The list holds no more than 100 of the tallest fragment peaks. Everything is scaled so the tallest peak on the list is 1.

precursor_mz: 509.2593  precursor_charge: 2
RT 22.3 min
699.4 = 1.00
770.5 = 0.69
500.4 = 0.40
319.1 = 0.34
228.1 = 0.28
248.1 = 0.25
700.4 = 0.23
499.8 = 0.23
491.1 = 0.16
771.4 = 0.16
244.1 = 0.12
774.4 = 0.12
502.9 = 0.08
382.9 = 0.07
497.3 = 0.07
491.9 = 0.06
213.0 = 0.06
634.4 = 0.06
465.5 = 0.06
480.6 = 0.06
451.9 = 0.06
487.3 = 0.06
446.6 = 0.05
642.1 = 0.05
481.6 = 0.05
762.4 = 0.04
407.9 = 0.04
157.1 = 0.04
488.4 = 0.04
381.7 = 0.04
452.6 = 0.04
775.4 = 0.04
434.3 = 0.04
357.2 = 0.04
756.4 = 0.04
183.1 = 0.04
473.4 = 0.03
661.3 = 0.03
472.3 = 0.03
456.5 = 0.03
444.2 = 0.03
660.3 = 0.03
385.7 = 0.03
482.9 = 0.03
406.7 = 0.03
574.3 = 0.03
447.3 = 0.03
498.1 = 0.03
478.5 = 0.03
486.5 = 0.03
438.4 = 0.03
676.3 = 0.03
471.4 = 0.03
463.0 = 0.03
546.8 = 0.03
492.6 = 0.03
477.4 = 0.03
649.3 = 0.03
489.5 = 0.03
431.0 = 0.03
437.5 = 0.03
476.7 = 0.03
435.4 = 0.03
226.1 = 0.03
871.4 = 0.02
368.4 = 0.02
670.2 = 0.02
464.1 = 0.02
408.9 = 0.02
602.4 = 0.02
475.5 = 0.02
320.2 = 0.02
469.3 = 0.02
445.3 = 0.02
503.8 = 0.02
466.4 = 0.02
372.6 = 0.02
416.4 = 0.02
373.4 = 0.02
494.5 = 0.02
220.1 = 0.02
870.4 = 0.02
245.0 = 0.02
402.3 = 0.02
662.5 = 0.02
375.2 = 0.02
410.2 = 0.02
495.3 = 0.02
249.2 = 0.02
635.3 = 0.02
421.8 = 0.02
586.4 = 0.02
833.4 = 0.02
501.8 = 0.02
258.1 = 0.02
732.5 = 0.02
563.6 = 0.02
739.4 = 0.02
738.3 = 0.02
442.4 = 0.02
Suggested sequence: SC(cam)APSASIPK (near certain, 99%)
Elemental formula: C42H72N12O15S
Calculated monoisotopic mass: 1016.4961 Da
Precursor mass error: +7.8 ppm
Matched intensity: 54%
Bonds covered: 7 of 9
Precursor neutral mass: 1016.504 Da
Stretches of unproven order: S1-C2, S5-A6
Annotated peaks:
220.1  a2
226.1  y2-H2O
244.1  y2
248.1  b2
319.1  b3
357.2  y3
444.2  y4
497.3  y5-H2O
500.4  parent-H2O^2+
602.4  y6
699.4  y7
700.4  y7 13C
756.4  b8-H2O
770.5  y8
771.4  y8 13C
774.4  b8
775.4  b8 13C
871.4  b9

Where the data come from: Sample conditions: run type: standard; material: synthetic tryptic peptide pool. Fragmentation by CID; spectra measured on Orbitrap Fusion ETD. Fragment tolerance: 0.5 m/z. No biological sample was used; the peptides were synthesised.